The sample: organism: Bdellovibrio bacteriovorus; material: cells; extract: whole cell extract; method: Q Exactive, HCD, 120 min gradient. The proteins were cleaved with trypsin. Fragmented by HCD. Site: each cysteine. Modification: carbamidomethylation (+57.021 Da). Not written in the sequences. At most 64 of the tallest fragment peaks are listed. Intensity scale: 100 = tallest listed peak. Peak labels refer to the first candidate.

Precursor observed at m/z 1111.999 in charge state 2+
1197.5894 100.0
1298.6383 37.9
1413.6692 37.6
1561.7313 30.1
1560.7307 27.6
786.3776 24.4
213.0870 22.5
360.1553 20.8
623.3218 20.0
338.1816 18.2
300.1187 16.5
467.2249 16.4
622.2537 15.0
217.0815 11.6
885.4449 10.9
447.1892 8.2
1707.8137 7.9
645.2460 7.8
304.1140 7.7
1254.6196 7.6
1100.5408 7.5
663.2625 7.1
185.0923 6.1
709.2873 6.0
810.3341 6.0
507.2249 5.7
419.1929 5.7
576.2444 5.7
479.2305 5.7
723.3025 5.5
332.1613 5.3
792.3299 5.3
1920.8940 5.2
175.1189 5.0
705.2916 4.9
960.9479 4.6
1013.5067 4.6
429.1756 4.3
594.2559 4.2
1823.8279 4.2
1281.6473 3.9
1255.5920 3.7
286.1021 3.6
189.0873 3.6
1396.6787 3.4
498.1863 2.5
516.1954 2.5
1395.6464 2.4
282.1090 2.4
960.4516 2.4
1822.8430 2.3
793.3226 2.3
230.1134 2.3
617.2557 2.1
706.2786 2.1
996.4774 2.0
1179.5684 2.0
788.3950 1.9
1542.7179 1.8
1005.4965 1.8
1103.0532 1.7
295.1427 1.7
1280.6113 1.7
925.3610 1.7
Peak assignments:
m/z 175.1189: y1
m/z 338.1816: y2
m/z 467.2249: y3
m/z 623.3218: y5
m/z 786.3776: y6
m/z 885.4449: y7
m/z 1013.5067: y8
m/z 1100.5408: y9
m/z 1197.5894: y10
m/z 1298.6383: y11
m/z 1413.6692: y12
m/z 1560.7307: y13
m/z 1707.8137: y14
m/z 1822.8430: y15
m/z 960.4516: y16++
m/z 217.0815: b2
m/z 304.1140: b3
m/z 516.1954: b5
m/z 663.2625: b6
m/z 810.3341: b7
m/z 925.3610: b8
m/z 996.4774: y8-NH3
m/z 1179.5684: y10-H2O
m/z 1280.6113: y11-H2O
m/z 1395.6464: y12-H2O
m/z 1542.7179: y13-H2O
m/z 286.1021: b3-H2O
m/z 498.1863: b5-H2O
m/z 645.2460: b6-H2O
m/z 792.3299: b7-H2O
m/z 189.0873: a2
m/z 185.0923: internal SP
m/z 213.0870: internal PD
m/z 282.1090: internal SPD-H2O
m/z 295.1427: internal FF
m/z 300.1187: internal SPD
m/z 360.1553: internal PDF
m/z 447.1892: internal SPDF
m/z 507.2249: internal PDFF
m/z 622.2537: internal PDFFD
m/z 723.3025: internal PDFFDT
m/z 960.9479: y16++ M+1
m/z 1561.7313: y13 M+1
Suggested sequence: SESPDFFDTPSQVYGVEYR [99%]
Modified residues: none
Elemental formula: C100H139N23O35
Calculated mass: 2221.9804 Da
Share of listed intensity explained: 86%
Bond coverage: 16 of 18
Organism: Bdellovibrio bacteriovorus
Neutral mass: 2221.983 Da